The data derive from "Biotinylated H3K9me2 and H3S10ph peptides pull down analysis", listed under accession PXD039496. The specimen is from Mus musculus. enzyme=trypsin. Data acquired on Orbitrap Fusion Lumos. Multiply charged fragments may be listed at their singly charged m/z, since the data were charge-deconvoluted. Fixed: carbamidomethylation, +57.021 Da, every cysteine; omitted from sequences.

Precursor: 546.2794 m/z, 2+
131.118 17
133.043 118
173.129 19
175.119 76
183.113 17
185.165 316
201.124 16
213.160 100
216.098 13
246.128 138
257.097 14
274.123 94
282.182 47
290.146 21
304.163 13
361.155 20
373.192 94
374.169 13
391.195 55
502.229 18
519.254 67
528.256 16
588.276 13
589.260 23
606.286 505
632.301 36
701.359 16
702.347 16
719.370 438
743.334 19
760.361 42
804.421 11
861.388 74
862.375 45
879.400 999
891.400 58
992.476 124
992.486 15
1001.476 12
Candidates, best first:
1. VLCLSQSER [99%]
PTMs: only the fixed ones
Chemical formula: C44H78N14O16S
Bond coverage: 8 of 8
Protein match: Protein RRP5 homolog (Pdcd11, Q6NS46)
Position in protein: 692-700
Residues whose order the peaks leave open: none
Peak identities: 175.119 y1 +R, 304.163 y2 +E, 391.195 y3 +S, 519.254 y4 +Q, 606.286 y5 +S, 719.370 y6 +L, 879.400 y7 +C, 992.486 y8 +L, 213.160 b2 +VL, 373.192 b3 +C, 374.169 y3-NH3, 502.229 y4-NH3, 588.276 y5-H2O, 589.260 y5-NH3, 702.347 y6-NH3, 861.388 y7-H2O, 862.375 y7-NH3, 185.165 a2, 173.129 internal LS-CO, 183.113 internal LS-H2O, 201.124 internal LS, 216.098 internal SQ, 246.128 internal LC-CO, 274.123 internal LC, 361.155 internal CLS, 133.043 imm C(cam)